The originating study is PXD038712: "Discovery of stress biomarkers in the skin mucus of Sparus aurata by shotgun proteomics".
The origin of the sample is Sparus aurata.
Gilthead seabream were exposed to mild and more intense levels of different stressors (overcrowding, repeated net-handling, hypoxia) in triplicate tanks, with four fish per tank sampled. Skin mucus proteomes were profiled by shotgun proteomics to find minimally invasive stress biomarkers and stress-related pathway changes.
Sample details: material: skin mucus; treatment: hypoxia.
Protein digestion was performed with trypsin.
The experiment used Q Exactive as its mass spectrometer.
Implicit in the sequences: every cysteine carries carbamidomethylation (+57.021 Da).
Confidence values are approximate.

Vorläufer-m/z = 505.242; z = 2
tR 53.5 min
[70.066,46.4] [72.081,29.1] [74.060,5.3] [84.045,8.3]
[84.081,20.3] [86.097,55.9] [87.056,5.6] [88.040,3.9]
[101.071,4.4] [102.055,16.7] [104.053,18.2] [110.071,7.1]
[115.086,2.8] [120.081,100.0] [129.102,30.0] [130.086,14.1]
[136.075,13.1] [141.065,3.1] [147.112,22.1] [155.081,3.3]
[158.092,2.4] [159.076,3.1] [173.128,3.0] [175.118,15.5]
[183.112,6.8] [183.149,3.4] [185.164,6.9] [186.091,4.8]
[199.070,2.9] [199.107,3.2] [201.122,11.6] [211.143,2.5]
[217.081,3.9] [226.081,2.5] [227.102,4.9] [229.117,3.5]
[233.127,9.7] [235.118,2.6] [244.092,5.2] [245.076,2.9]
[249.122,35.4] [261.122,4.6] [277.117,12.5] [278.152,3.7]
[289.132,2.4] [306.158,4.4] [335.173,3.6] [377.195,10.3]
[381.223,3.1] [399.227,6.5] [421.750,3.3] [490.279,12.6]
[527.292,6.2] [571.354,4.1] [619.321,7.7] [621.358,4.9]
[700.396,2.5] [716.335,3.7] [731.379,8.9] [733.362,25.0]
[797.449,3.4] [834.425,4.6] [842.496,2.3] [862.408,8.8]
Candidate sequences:
  FENELAMR - very high
PTMs: none | Theoretical neutral mass: 1008.4699 Da | Explained intensity: 51% | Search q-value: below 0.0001 | Protein: Keratin, type I cytoskeletal 13-like (LOC115575999, A0A671WEC4) | Location: 188-195 | Stretches of unproven order: none
Annotated peaks:
imm E-H2O 84.045
imm L/I 86.097
imm N 87.056
imm E 102.055
imm M 104.053
imm F 120.081
y1-NH3 158.092
y1 175.118
int. EN-H2O 226.081
int. EN 244.092
a2 249.122
b2 277.117
y2-NH3 289.132
y2 306.158
y3 377.195
y4 490.279
y5 619.321
y6-NH3 716.335
y6 733.362
y7 862.408